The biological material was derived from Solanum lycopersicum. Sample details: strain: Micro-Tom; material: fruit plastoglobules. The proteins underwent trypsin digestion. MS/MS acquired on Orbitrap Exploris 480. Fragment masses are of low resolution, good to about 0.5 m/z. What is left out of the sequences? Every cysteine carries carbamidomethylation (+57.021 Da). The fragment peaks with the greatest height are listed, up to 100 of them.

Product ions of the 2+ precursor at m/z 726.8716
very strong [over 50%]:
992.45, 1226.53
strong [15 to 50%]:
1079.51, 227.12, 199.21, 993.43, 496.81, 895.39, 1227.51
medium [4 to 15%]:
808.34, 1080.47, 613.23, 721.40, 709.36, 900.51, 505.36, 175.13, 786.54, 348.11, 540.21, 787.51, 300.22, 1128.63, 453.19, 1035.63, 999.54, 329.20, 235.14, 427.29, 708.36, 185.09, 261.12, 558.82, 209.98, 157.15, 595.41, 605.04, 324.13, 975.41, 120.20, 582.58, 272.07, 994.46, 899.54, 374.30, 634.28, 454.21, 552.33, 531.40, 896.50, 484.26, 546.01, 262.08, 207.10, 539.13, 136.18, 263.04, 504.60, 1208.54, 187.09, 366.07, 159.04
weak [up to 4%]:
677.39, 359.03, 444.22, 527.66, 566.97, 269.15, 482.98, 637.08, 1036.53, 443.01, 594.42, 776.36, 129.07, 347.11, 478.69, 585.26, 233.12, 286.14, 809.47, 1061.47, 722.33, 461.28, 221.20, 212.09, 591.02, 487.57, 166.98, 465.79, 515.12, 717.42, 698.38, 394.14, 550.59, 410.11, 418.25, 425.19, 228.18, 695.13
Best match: ILFSPSSSESAATR [99%]
Modified residues: none | Chemical formula: C62H101N17O23 | Error: +2.1 ppm | Bond coverage: 11 of 13 | Protein: Ribosomal protein/NADH dehydrogenase domain-containing protein (LOC101252593, A0A3Q7H403) | Location: 16-29 | Taxon: Solanum lycopersicum | Neutral mass: 1451.729 Da | Order taken from the database: A12-T13
Fragment assignments: 175.13: y1; 347.11: y3; 418.25: y4; 505.36: y5; 634.28: y6; 721.40: y7; 808.34: y8; 895.39: y9; 992.45: y10; 496.81: y10²⁺; 1079.51: y11; 1226.53: y12; 227.12: b2; 374.30: b3; 461.28: b4; 1035.63: b10; 157.15: y1-H2O; 329.20: y3-H2O; 975.41: y10-NH3; 1061.47: y11-H2O; 1208.54: y12-H2O; 199.21: a2; 722.33: y7+i; 809.47: y8+i; 896.50: y9+i; 993.43: y10+i; 1036.53: b10+i; 1080.47: y11+i; 1227.51: y12+i